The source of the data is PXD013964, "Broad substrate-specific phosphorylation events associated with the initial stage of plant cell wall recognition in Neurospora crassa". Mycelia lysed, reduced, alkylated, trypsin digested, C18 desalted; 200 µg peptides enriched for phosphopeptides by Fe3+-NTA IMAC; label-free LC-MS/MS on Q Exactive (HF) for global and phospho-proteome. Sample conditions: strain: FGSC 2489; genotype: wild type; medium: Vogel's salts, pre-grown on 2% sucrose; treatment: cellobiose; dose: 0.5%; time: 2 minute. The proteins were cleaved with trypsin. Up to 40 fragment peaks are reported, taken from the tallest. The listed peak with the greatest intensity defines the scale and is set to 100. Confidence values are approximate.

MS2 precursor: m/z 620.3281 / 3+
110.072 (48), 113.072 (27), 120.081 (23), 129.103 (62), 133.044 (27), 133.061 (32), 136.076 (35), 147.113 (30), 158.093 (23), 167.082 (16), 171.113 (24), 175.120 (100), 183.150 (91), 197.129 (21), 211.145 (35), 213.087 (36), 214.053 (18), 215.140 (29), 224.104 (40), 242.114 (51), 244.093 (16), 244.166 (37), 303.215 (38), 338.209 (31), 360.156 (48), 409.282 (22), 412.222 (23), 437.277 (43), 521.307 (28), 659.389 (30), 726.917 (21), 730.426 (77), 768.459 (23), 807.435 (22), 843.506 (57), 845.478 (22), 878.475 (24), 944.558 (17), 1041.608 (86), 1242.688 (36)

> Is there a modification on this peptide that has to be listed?
Yes, namely oxidation on M4.

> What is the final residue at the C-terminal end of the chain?
That is arginine (R).

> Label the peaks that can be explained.
175.120 (y1) | 303.215 (y2) | 659.389 (y5) | 730.426 (y6) | 843.506 (y7) | 944.558 (y8) | 1041.608 (y9) | 521.307 (y9²⁺) | 1242.688 (y11) | 726.917 (y13²⁺) | 158.093 (y1-NH3) | 242.114 (b3-H2O) | 412.222 (int PISN)

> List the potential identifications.
ASTM[Oxidation]PISNPTLANIEKR (99%)